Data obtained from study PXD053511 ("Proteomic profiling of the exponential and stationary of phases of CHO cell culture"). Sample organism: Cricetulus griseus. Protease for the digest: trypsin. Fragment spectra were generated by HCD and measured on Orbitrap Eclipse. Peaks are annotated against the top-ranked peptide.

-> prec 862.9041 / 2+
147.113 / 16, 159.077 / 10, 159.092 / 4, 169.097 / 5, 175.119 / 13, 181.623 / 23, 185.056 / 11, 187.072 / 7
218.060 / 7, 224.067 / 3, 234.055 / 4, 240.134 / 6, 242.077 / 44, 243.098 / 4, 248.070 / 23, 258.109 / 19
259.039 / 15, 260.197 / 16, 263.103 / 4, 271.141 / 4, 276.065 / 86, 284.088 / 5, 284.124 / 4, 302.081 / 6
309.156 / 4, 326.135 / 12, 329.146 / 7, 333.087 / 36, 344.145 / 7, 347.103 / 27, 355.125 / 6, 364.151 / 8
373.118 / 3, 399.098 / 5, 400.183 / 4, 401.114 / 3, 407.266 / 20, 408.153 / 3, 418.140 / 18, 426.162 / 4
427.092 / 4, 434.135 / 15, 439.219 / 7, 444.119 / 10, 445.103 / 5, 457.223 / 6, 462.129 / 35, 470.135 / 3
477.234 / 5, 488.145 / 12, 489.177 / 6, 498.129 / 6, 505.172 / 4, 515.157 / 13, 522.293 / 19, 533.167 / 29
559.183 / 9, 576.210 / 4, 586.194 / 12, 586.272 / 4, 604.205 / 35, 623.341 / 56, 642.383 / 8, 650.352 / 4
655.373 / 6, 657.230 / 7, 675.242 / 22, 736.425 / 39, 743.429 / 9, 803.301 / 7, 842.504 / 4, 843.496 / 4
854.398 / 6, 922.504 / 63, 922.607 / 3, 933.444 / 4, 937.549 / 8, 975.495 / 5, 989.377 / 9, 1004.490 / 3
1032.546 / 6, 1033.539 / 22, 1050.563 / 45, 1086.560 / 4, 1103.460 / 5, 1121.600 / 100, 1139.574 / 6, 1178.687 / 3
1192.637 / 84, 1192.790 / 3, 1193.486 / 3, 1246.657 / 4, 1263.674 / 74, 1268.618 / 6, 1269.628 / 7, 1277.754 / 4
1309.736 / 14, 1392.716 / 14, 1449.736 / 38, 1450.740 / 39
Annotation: {"147.113": "y1", "159.077": "int(GE-CO)", "159.092": "Imm-W", "187.072": "int(GE)", "218.060": "int(C(+57.02)G)", "248.070": "a2", "258.109": "int(GEA)", "260.197": "y2", "263.103": "int(DF)", "271.141": "int(AAQ)", "276.065": "b2", "329.146": "int(GEAA)", "333.087": "b3", "347.103": "int(C(+57.02)GE)", "364.151": "int(TDF)", "407.266": "y3", "418.140": "int(C(+57.02)GEA)", "434.135": "a4", "444.119": "b4-H2O", "457.223": "int(AAQW)", "462.129": "b4", "477.234": "int(ITDF)", "505.172": "a5", "515.157": "b5-H2O", "522.293": "y4", "533.167": "b5", "576.210": "a6", "586.194": "b6-H2O", "604.205": "b6", "623.341": "y5", "657.230": "b7-H2O", "675.242": "b7", "736.425": "y6", "803.301": "b8", "922.504": "y7", "989.377": "b9", "1032.546": "y8-H2O", "1033.539": "y8-NH3", "1050.563": "y8", "1121.600": "y9", "1192.637": "y10", "1246.657": "y11-NH3", "1263.674": "y11", "1392.716": "y12", "1449.736": "y13", "1450.740": "y13 M+1"}
Best hit: DC(+57.02)GEAAAQWITDFLK
Confidence: 99%
Could also be: nothing close
Calculated mass: 1723.7876 Da
Precursor mass error: +3.5 ppm
Intensity explained: 75%
Backbone bonds with an ion: 13 of 14
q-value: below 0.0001